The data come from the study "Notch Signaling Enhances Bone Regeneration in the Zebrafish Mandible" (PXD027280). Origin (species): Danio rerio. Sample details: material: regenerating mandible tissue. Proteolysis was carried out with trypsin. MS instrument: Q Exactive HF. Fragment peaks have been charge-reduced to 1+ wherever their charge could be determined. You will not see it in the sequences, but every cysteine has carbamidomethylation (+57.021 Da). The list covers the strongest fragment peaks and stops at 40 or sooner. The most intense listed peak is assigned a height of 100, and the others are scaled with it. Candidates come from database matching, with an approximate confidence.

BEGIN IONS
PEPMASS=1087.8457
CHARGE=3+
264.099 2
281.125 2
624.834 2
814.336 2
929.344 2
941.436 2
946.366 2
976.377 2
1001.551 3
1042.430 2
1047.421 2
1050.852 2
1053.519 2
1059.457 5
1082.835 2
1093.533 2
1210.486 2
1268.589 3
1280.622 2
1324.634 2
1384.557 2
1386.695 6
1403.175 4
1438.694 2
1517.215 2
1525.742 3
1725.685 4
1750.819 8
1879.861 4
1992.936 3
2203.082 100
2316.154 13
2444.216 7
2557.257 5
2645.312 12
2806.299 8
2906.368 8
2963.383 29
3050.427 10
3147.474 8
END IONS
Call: NPSGTCSNQIPLLEGCFPQCPSERPFLR
ID confidence: 0.99
PTMs: only the fixed ones | Calculated monoisotopic mass: 3260.5165 Da | Mass error: -0.4 ppm | Explained intensity: 83% | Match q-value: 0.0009 | From protein: Uncharacterized protein muc5.2 (muc5.2, A0AB32TF33) | Location: 1167-1194 | Measured neutral mass: 3260.515 Da
Fragment assignments:
2203.08  y18
2963.38  y25
2316.15  y19
2645.31  y22
3050.43  y26
2906.37  y24
1750.82  y14
3147.47  y27
2444.22  y20
1386.70  y11
1059.46  b10
1879.86  y15
1403.18  y23^2
1992.94  y16
1001.55  y8
1042.43  b10-17
1053.52  y17^2
946.37  b9
929.34  b9-17
1093.53  y18-17^2
1517.22  y26-17^2
281.13  b3-18